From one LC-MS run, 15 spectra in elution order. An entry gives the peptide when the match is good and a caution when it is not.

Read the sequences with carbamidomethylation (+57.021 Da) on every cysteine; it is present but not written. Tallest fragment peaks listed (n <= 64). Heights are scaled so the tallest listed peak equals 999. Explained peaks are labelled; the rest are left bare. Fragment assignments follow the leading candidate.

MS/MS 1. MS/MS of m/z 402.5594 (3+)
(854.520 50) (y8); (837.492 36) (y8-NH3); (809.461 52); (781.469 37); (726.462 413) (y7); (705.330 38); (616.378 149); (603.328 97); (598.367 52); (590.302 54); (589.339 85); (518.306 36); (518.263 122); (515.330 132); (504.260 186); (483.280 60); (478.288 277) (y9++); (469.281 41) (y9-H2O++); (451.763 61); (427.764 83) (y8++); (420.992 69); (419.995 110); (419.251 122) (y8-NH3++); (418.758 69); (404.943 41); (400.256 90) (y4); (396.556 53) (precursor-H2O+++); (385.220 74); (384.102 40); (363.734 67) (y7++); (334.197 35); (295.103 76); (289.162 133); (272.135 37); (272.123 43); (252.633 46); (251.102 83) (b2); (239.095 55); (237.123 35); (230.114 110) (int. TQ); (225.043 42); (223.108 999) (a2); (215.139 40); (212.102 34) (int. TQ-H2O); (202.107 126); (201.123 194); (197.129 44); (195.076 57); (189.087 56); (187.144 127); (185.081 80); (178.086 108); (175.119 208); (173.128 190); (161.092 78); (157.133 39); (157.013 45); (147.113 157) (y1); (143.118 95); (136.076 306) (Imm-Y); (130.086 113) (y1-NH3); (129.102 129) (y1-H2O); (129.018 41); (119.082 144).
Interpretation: SYTQGLRPGVK (0.99)
Modifications: none
Calculated monoisotopic mass: 1204.6564 Da
Share of listed intensity explained: 46%
Cleavage: one end was not made by the enzyme

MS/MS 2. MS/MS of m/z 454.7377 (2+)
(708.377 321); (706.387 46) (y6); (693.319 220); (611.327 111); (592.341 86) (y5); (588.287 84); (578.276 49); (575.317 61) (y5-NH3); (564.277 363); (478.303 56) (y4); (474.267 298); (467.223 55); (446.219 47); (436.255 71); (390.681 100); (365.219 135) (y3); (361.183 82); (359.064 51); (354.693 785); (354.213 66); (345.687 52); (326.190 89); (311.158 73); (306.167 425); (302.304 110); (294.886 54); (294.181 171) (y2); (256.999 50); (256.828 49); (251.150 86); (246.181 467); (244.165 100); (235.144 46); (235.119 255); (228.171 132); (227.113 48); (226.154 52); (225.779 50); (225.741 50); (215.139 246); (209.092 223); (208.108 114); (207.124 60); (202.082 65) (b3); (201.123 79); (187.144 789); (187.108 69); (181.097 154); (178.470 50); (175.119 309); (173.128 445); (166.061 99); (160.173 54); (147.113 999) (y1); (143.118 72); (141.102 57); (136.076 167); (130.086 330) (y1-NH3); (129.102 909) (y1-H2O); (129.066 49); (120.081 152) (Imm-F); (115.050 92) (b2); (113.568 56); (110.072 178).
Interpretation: GGSNNLAFK as its M+1 isotope (0.99)
Modifications: none
Calculated monoisotopic mass: 906.4559 Da
Share of listed intensity explained: 28%

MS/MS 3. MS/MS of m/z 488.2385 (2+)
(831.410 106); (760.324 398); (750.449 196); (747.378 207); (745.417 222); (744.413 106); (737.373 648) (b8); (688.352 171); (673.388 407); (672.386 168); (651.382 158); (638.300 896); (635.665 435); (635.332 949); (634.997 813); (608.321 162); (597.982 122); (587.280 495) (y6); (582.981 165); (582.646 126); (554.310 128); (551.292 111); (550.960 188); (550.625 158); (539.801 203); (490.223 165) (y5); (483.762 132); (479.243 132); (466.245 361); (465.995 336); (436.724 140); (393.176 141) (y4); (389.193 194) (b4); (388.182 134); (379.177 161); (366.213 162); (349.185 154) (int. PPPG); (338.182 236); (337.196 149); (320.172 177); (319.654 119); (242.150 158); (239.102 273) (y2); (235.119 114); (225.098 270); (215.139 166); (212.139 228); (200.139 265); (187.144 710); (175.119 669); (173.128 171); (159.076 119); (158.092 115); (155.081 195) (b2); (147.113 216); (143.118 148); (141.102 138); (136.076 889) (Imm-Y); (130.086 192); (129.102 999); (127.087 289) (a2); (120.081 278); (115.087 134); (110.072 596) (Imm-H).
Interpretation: GPPHPPPGYG (0.75)

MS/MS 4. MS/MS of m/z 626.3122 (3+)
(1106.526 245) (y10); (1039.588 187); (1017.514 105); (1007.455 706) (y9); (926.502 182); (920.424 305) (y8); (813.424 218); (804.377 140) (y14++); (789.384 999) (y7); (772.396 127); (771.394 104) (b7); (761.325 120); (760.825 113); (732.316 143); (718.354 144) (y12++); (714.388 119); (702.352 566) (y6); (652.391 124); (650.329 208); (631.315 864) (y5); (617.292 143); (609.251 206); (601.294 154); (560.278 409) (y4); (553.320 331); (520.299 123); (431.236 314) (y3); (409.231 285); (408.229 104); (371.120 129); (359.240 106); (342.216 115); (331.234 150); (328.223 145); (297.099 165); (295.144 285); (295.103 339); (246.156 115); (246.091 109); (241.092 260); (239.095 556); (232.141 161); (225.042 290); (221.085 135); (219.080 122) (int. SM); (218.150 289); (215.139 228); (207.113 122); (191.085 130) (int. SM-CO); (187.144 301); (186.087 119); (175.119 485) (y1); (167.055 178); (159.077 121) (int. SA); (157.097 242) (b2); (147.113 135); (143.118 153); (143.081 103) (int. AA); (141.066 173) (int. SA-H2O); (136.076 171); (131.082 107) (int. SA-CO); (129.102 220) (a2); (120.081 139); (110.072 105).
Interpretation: VGLGN[+0.9840]SK[+114.0429]VSMSAAEQQR (0.90)
Modifications: deamidation on N5 and a diglycine remnant of ubiquitin on K7
Calculated monoisotopic mass: 1875.9109 Da
Share of listed intensity explained: 45%

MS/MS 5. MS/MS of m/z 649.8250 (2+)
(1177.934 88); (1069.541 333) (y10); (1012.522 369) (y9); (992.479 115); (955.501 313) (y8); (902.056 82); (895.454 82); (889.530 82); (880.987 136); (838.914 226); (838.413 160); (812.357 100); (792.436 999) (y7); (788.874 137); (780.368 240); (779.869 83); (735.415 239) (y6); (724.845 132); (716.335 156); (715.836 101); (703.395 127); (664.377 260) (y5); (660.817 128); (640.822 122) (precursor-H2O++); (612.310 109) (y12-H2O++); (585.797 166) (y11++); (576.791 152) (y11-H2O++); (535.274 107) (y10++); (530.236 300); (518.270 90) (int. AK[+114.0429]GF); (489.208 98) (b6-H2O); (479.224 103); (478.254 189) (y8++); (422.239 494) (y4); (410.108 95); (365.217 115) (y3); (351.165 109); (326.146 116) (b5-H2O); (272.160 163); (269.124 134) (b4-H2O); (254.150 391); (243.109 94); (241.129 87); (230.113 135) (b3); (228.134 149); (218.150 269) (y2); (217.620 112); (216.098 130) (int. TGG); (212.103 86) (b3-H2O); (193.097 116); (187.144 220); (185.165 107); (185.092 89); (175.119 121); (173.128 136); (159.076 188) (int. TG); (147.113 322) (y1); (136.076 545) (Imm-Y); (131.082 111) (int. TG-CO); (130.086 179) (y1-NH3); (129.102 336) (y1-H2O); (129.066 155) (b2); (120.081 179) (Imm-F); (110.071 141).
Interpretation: GATGGYGAK[+114.0429]GFAK (0.90)
Modifications: a diglycine remnant of ubiquitin on K9
Calculated monoisotopic mass: 1297.6415 Da
Share of listed intensity explained: 60%
Cleavage: one end was not made by the enzyme

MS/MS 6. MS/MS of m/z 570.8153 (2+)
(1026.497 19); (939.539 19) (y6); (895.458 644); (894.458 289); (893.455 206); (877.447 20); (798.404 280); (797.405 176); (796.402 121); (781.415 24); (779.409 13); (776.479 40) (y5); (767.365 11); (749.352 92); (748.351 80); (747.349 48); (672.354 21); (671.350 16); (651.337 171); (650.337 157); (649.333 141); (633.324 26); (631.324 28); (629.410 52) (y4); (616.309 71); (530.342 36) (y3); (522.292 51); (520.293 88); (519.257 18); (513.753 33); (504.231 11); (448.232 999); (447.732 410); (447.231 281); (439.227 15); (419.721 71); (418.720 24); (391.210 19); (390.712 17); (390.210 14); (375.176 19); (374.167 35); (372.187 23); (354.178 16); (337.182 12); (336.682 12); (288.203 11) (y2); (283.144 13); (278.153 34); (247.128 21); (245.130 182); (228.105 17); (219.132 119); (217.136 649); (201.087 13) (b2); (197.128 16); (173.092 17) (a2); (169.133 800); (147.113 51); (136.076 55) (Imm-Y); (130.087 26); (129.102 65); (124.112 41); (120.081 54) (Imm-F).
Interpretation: EAYFVK[+114.0429]LR as its M+1 isotope (0.55)

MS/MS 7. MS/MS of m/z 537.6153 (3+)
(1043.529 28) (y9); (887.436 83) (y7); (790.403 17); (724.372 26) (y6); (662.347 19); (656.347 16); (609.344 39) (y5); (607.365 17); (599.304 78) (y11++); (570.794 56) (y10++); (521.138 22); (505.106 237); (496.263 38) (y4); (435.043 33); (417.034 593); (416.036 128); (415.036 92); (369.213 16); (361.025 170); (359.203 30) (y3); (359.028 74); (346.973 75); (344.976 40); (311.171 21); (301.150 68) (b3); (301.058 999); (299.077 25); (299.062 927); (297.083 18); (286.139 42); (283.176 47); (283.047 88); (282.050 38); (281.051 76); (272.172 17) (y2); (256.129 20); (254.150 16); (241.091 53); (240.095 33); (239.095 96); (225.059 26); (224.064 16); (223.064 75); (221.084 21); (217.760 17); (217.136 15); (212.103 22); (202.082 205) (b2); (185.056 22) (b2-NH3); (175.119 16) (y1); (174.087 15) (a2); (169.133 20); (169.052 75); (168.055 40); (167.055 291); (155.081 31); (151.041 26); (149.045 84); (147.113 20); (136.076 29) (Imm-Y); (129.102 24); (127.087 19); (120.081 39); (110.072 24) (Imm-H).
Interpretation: SNVIGPGVYDIHSPR (0.90)
Modifications: none
Calculated monoisotopic mass: 1609.8213 Da
Share of listed intensity explained: 14%
Cleavage: one end was not made by the enzyme

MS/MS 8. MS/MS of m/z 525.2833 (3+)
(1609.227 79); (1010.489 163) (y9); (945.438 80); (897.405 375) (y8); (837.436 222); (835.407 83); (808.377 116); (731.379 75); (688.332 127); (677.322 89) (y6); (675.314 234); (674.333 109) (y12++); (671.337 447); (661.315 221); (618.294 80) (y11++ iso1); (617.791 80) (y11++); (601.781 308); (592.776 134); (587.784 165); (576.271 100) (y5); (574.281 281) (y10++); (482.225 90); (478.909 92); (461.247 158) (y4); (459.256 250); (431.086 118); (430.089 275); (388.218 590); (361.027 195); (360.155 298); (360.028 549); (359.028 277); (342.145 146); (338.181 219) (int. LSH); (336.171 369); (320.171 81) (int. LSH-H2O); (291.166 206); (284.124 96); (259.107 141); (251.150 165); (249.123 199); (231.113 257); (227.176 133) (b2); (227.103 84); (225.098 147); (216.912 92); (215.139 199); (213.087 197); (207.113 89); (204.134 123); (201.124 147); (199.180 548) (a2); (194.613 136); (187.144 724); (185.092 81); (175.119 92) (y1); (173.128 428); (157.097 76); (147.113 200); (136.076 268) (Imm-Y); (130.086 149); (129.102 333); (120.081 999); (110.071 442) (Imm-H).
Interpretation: LLLSHLGYTDQASR (0.99)
Modifications: none
Calculated monoisotopic mass: 1572.8260 Da
Share of listed intensity explained: 23%
Cleavage: one end was not made by the enzyme

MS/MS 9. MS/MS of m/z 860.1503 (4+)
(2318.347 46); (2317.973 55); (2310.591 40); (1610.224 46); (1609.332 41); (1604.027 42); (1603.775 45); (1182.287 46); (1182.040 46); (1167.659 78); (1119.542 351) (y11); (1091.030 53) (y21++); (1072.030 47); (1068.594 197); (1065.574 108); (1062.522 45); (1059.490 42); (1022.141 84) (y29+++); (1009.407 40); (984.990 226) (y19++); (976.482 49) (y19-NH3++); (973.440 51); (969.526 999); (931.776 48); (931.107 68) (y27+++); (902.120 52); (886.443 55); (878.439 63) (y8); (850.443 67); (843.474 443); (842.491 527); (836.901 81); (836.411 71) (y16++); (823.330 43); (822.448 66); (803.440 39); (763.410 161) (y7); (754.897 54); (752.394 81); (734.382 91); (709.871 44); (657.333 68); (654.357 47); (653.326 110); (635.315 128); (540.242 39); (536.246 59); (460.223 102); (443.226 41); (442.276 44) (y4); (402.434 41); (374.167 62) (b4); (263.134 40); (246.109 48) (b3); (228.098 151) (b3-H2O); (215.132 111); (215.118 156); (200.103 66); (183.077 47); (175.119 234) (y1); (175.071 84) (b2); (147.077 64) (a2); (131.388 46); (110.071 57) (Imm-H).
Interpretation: SSAQSWSSAHNNPDPTVSLSHQPGSN[+0.9840]GYTPIGR (0.90)
Modifications: deamidation on N26
Calculated monoisotopic mass: 3436.5668 Da
Share of listed intensity explained: 28%

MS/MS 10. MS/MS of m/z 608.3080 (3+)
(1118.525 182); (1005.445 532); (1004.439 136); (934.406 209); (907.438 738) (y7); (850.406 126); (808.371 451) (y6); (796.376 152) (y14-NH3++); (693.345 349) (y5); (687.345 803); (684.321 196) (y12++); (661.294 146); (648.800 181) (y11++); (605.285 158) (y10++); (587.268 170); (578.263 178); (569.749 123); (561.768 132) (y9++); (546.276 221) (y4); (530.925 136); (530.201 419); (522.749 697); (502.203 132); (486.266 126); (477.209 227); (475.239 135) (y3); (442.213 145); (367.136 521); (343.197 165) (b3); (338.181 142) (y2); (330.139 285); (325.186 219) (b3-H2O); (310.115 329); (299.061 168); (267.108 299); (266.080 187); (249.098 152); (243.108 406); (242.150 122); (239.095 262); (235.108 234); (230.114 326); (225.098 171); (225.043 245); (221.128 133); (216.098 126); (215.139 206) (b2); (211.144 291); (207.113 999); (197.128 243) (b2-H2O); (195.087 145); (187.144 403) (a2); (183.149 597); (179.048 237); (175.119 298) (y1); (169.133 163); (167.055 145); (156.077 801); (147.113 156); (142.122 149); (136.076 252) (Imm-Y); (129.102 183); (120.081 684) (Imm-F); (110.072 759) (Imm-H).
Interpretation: LTQLASSSQVDFAHYR (0.99)
Modifications: none
Calculated monoisotopic mass: 1821.9010 Da
Share of listed intensity explained: 33%
Cleavage: one end was not made by the enzyme

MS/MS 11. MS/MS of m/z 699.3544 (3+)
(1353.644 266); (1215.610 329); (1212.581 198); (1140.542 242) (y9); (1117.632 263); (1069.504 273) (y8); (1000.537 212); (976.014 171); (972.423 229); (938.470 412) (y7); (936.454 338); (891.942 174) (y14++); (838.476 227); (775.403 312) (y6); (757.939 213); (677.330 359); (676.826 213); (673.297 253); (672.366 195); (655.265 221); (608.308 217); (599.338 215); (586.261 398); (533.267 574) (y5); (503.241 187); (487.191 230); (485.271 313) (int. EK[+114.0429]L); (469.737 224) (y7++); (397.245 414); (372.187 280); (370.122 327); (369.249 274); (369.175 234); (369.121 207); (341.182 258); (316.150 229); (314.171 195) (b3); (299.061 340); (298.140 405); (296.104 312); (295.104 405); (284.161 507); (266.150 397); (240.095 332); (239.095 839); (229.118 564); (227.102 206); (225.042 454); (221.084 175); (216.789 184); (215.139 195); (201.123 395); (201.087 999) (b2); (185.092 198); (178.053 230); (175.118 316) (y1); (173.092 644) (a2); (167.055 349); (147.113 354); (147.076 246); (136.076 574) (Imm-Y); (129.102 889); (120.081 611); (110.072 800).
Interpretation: AELSEK[+114.0429]LAAMYK[+114.0429]SEAAR (0.85)
Modifications: a diglycine remnant of ubiquitin on K6 and a diglycine remnant of ubiquitin on K12
Calculated monoisotopic mass: 2095.0368 Da
Share of listed intensity explained: 24%

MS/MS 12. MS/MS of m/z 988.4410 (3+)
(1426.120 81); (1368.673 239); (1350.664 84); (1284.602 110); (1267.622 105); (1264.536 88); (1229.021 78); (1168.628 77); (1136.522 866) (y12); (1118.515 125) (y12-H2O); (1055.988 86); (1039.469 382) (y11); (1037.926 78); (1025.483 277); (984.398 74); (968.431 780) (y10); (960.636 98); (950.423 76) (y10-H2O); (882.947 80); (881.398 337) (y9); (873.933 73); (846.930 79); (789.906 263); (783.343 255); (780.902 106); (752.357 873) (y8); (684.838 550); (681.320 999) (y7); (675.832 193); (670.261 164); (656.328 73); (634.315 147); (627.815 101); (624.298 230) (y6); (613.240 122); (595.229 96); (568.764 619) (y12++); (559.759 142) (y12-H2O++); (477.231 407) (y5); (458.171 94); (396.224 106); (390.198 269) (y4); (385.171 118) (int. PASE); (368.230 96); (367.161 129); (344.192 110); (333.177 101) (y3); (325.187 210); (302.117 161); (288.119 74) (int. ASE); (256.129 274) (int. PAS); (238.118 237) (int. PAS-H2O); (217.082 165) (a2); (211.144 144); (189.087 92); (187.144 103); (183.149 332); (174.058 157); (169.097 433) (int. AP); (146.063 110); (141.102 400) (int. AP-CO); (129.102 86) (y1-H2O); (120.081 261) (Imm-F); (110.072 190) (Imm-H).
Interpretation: EDEHFENLDHSPTTTAPASEAGFSGGEK as its M+3 isotope (0.90)
Modifications: none
Calculated monoisotopic mass: 2959.2744 Da
Share of listed intensity explained: 60%

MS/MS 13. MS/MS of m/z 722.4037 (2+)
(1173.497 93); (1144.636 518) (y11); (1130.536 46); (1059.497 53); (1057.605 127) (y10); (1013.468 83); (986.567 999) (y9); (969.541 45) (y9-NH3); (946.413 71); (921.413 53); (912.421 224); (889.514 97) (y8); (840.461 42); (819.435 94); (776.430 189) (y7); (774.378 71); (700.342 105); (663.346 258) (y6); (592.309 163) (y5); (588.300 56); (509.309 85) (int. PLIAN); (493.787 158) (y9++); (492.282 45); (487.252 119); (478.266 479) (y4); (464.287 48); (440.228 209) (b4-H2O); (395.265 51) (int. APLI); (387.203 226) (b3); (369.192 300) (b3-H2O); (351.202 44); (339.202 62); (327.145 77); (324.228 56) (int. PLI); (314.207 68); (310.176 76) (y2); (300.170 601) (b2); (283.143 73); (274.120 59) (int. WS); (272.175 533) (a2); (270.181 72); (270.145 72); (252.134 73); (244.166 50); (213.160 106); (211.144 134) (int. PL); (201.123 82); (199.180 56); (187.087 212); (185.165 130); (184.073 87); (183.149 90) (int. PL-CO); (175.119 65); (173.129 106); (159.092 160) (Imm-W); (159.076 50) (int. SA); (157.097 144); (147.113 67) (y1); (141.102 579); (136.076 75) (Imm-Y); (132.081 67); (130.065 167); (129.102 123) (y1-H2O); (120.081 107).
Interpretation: LWSAPLIANPAYK (0.99)
Modifications: none
Calculated monoisotopic mass: 1442.7922 Da
Share of listed intensity explained: 62%
Cleavage: one end was not made by the enzyme

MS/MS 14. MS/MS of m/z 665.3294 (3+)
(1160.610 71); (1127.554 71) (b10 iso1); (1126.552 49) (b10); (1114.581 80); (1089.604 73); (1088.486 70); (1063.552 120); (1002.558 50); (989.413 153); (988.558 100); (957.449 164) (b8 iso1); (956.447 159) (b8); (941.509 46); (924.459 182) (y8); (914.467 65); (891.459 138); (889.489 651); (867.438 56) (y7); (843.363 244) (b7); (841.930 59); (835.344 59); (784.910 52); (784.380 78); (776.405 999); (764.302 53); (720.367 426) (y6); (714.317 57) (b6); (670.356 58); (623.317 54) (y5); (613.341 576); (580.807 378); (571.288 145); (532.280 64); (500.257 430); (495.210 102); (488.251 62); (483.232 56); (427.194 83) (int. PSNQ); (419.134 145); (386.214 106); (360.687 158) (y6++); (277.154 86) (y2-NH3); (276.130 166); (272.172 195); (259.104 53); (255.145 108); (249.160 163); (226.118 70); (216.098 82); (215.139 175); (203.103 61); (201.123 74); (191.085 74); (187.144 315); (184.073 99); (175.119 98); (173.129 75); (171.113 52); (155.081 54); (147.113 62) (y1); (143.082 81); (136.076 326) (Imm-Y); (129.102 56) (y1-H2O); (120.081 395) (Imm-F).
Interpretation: YHDQGLELIGFPSNQFK as its M+1 isotope (0.90)
Modifications: none
Calculated monoisotopic mass: 1991.9741 Da
Share of listed intensity explained: 27%

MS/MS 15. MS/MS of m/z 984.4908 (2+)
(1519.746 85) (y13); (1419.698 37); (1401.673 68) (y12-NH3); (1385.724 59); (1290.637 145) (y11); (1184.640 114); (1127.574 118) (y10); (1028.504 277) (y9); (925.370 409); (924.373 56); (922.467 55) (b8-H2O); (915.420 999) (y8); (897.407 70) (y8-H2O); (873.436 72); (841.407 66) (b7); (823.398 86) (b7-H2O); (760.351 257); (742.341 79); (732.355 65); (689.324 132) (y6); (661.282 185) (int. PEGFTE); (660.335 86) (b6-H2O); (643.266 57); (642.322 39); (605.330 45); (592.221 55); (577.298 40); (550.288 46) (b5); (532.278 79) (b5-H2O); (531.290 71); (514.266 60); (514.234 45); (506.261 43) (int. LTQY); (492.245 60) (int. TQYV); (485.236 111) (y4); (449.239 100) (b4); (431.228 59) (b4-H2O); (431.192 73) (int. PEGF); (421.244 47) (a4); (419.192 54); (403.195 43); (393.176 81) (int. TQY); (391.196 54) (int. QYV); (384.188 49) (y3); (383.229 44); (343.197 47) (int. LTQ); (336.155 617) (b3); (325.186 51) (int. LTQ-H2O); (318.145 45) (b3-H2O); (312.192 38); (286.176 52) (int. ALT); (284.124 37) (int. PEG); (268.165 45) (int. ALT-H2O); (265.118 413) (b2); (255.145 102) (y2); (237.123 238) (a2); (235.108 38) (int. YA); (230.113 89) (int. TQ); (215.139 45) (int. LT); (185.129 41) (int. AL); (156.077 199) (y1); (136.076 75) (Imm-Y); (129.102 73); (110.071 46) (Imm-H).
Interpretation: TYALTQYVIPEGFTEVH (0.99)
Modifications: none
Calculated monoisotopic mass: 1966.9676 Da
Share of listed intensity explained: 75%
Cleavage: one end was not made by the enzyme

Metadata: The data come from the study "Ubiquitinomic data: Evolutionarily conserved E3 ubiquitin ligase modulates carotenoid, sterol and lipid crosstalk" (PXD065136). The sample analysed here came from Phaffia rhodozyma. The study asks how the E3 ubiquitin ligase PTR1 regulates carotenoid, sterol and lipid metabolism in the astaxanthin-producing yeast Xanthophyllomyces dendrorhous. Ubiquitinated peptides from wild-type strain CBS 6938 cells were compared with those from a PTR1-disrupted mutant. The sample: strain: CBS 6938; genotype: wild type; material: cells; time: 12 h culture; extract: K-ε-GG ubiquitin remnant peptide enrichment. The proteins had been digested by trypsin. Spectra were recorded on Q Exactive HF-X using HCD fragmentation.